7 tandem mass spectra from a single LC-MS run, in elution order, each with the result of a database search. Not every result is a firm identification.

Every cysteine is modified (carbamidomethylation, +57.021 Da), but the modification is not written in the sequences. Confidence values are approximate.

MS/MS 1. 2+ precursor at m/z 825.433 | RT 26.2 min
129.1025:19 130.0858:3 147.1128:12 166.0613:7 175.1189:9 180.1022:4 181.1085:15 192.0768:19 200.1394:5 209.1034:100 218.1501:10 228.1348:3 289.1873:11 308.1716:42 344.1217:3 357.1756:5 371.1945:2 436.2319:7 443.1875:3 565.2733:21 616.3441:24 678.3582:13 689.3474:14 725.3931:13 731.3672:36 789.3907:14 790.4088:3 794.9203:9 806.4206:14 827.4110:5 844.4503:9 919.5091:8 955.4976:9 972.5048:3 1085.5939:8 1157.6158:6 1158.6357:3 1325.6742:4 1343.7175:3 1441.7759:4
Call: AHVQEIQIN[Deamidated]GGNVAAK
Posterior probability: 98%
Next best: none in contention
PTMs: deamidation on N9 | Calculated mass: 1648.8533 Da | Share of listed intensity explained: 78% | Cleavages seen: 11 of 15
Explained peaks:
| m/z | ion |
|---|---|
| 209.1034 | b2+ |
| 308.1716 | b3+ |
| 731.3672 | y8+ |
| 616.3441 | y7+ |
| 565.2733 | b5+ |
| 129.1025 | y1-H2O+ |
| 181.1085 | a2+ |
| 806.4206 | b7+ |
| 789.3907 | b7-NH3+ |
| 678.3582 | b6+ |
| 147.1128 | y1+ |
| 289.1873 | y3+ |
| 218.1501 | y2+ |
| 844.4503 | y9+ |
| 919.5091 | b8+ |
| 1085.5939 | y11+ |
| 436.2319 | b4+ |
| 200.1394 | y2-H2O+ |
| 357.1756 | int(VQE) |
| 1325.6742 | y13-NH3+ |
| 1441.7759 | y14+ |
| 228.1348 | int(VQ) |
| 972.5048 | y10+ |
| 130.0858 | y1-NH3+ |
| 344.1217 | int(N[Deamidated]GGN) |
| 371.1945 | int(QEI) |

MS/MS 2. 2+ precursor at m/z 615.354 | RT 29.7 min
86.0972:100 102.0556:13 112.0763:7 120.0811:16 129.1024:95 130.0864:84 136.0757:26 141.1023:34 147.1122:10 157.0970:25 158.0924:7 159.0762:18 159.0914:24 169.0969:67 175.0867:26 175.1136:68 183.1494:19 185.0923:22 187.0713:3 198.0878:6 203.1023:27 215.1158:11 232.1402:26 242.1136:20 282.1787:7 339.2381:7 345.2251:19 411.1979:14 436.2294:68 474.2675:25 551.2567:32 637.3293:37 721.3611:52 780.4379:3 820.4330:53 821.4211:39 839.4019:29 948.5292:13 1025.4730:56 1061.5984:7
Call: APIKVGIN[Deamidated]GFGR
Posterior probability: 99%
Next best: none in contention
PTMs: deamidation on N8 | Calculated mass: 1228.6928 Da | Share of listed intensity explained: 51% | Cleavages seen: 7 of 11
Explained peaks:
| m/z | ion |
|---|---|
| 86.0972 | imm. L/I |
| 129.1024 | int(VG-CO) |
| 436.2294 | y4+ |
| 169.0969 | b2+ |
| 820.4330 | y8+ |
| 721.3611 | y7+ |
| 141.1023 | a2+ |
| 551.2567 | y5+ |
| 232.1402 | y2+ |
| 157.0970 | int(VG) |
| 120.0811 | imm. F |
| 948.5292 | y9+ |
| 215.1158 | y2-NH3+ |
| 1061.5984 | y10+ |
| 282.1787 | b3+ |
| 158.0924 | y1-NH3+ |
| 339.2381 | int(PIK) |

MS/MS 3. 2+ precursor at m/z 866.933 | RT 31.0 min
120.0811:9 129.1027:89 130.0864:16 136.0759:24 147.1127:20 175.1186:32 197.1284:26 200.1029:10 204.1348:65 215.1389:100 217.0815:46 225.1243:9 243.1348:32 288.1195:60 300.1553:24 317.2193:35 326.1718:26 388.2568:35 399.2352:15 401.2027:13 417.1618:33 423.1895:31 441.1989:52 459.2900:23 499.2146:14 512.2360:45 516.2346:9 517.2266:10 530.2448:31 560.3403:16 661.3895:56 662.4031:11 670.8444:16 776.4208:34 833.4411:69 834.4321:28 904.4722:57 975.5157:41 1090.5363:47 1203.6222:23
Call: EITDALDAAGN[Deamidated]TTAAIGK
Posterior probability: 99%
Next best: none in contention
PTMs: deamidation on N11 | Calculated mass: 1731.8527 Da | Share of listed intensity explained: 81% | Cleavages seen: 14 of 17
Explained peaks:
| m/z | ion |
|---|---|
| 215.1389 | a2+ |
| 129.1027 | y1-H2O+ |
| 833.4411 | y9+ |
| 204.1348 | y2+ |
| 288.1195 | int(TDA) |
| 904.4722 | y10+ |
| 661.3895 | y7+ |
| 441.1989 | b4-H2O+ |
| 1090.5363 | y12+ |
| 217.0815 | int(TD) |
| 512.2360 | b5-H2O+ |
| 975.5157 | y11+ |
| 317.2193 | y3+ |
| 388.2568 | y4+ |
| 776.4208 | y8+ |
| 243.1348 | b2+ |
| 530.2448 | b5+ |
| 326.1718 | b3-H2O+ |
| 300.1553 | int(DAL) |
| 459.2900 | y5+ |
| 1203.6222 | y13+ |
| 147.1127 | y1+ |
| 130.0864 | y1-NH3+ |
| 560.3403 | y6+ |
| 401.2027 | int(ITDA) |
| 200.1029 | int(AAG) |
| 225.1243 | b2-H2O+ |

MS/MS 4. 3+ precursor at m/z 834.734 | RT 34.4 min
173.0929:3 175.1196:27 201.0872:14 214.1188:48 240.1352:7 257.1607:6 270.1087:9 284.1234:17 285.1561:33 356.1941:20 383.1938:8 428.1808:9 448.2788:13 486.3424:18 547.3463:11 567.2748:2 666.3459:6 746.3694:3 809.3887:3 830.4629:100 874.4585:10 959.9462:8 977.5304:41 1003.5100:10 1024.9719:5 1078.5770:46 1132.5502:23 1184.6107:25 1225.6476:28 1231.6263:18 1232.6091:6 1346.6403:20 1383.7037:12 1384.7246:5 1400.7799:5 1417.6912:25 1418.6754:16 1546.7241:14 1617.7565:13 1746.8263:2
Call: AAAAAVQ[Deamidated]TAEAEADVEEKEELAER
Posterior probability: 75%
Next best: AAAAAVQTAEAEADVEEKEELAER with an M+1 precursor (15%)
Deamidation and a 13C precursor both add about 1 Da.
Explained peaks (first sequence):
| m/z | ion |
|---|---|
| 214.1188 | b3+ |
| 285.1561 | b4+ |
| 175.1196 | y1+ |
| 1417.6912 | y12+ |
| 1132.5502 | y9+ |
| 1346.6403 | y11+ |
| 356.1941 | b5+ |
| 1231.6263 | y10+ |
| 1546.7241 | y13+ |
| 201.0872 | int(AE) |
| 1617.7565 | y14+ |
| 1003.5100 | y8+ |
| 874.4585 | y7+ |
| 959.9462 | y17++ |
| 257.1607 | a4+ |
| 746.3694 | y6+ |
| 809.3887 | y14++ |
| 173.0929 | int(TA) |
| 1746.8263 | y15+ |
| 567.2748 | b7-NH3+ |

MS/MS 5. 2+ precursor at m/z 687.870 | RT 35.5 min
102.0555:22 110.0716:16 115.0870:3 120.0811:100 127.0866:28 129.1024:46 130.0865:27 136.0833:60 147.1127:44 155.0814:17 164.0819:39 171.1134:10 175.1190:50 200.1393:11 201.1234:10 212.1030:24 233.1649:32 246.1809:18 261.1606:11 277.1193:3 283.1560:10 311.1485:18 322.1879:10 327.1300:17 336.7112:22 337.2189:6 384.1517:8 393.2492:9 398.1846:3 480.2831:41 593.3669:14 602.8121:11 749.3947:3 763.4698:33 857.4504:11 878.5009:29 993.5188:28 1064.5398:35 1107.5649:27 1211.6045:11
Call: IGPNDN[Deamidated]GIISFVK
Posterior probability: 99%
Next best: none in contention
PTMs: deamidation on N6 | Calculated mass: 1373.7191 Da | Share of listed intensity explained: 60% | Cleavages seen: 10 of 12
Explained peaks:
| m/z | ion |
|---|---|
| 120.0811 | imm. F |
| 129.1024 | y1-H2O+ |
| 147.1127 | y1+ |
| 480.2831 | y4+ |
| 763.4698 | y7+ |
| 878.5009 | y8+ |
| 993.5188 | y9+ |
| 127.0866 | int(GP-CO) |
| 130.0865 | y1-NH3+ |
| 1107.5649 | y10+ |
| 212.1030 | int(PN) |
| 246.1809 | y2+ |
| 327.1300 | int(PND) |
| 155.0814 | int(GP) |
| 593.3669 | y5+ |
| 602.8121 | y11++ |
| 1211.6045 | b12-NH3+ |
| 201.1234 | int(IS) |
| 171.1134 | b2+ |
| 393.2492 | y3+ |
| 384.1517 | int(GPND) |

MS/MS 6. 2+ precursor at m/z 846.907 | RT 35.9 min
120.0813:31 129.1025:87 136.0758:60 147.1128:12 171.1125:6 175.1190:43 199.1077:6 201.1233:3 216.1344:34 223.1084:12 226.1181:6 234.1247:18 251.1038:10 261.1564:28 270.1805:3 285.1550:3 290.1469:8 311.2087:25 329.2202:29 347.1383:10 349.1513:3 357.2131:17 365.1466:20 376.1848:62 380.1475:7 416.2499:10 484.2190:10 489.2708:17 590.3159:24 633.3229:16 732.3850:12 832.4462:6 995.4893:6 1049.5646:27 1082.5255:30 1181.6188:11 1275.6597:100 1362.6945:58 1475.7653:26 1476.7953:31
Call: YSNFVSYEITLN[Deamidated]GGK
Posterior probability: 99%
Next best: none in contention
PTMs: deamidation on N12 | Calculated mass: 1691.8043 Da | Share of listed intensity explained: 47% | Cleavages seen: 11 of 14
Explained peaks:
| m/z | ion |
|---|---|
| 129.1025 | y1-H2O+ |
| 376.1848 | y4+ |
| 136.0758 | imm. Y |
| 120.0813 | imm. F |
| 1082.5255 | y10+ |
| 261.1564 | y3+ |
| 590.3159 | y6+ |
| 365.1466 | b3+ |
| 489.2708 | y5+ |
| 147.1128 | y1+ |
| 223.1084 | a2+ |
| 1181.6188 | y11+ |
| 347.1383 | b3-H2O+ |
| 251.1038 | b2+ |
| 380.1475 | int(SYE) |
| 995.4893 | y9+ |
| 832.4462 | y8+ |
| 349.1513 | int(SNF) |

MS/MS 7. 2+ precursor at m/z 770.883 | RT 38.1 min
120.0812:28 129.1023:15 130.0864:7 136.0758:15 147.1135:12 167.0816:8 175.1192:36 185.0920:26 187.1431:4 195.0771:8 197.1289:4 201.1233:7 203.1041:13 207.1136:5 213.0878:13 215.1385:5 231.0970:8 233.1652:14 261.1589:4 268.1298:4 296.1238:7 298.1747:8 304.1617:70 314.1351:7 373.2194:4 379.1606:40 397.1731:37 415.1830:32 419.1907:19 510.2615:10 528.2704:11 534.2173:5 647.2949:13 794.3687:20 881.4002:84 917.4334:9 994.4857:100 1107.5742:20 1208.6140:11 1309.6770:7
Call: ETTTIISFLDDER with an M+1 precursor
Posterior probability: 99%
Next best: none in contention
PTMs: none | Calculated mass: 1538.7464 Da | Share of listed intensity explained: 71% | Cleavages seen: 11 of 12
Explained peaks:
| m/z | ion |
|---|---|
| 994.4857 | y8+ |
| 881.4002 | y7+ |
| 304.1617 | y2+ |
| 175.1192 | y1+ |
| 415.1830 | b4-H2O+ |
| 120.0812 | imm. F |
| 794.3687 | y6+ |
| 1107.5742 | y9+ |
| 419.1907 | y3+ |
| 233.1652 | int(FL-CO) |
| 203.1041 | a2+ |
| 213.0878 | b2-H2O+ |
| 647.2949 | y5+ |
| 528.2704 | b5-H2O+ |
| 1208.6140 | y10+ |
| 231.0970 | b2+ |
| 314.1351 | b3-H2O+ |
| 1309.6770 | y11+ |
| 201.1233 | int(IS) |
| 534.2173 | y4+ |
| 215.1385 | int(TI) |
| 261.1589 | int(FL) |
| 197.1289 | int(TI-H2O) |
| 187.1431 | int(TI-CO) |

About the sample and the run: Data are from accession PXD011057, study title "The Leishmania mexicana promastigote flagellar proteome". The biological source of the sample is Leishmania mexicana MHOM/GT/2001/U1103. Calcium shock and shearing, sucrose gradient centrifugation, 1% octylglucoside soluble/insoluble split; SDS-PAGE lanes cut into eight gel slices, TCEP/iodoacetamide, PNGase F deglycosylation, trypsin digestion, C18 desalting; Ultimate 3000 RSLCnano coupled to Q Exactive Orbitrap. Sample details: run type: fraction series; time: promastigote stage; material: deflagellated cell bodies; extract: detergent-soluble (1% octylglucoside supernatant); fraction: gel slice 3. Peptides were generated by digestion with trypsin. Acquired on Q Exactive.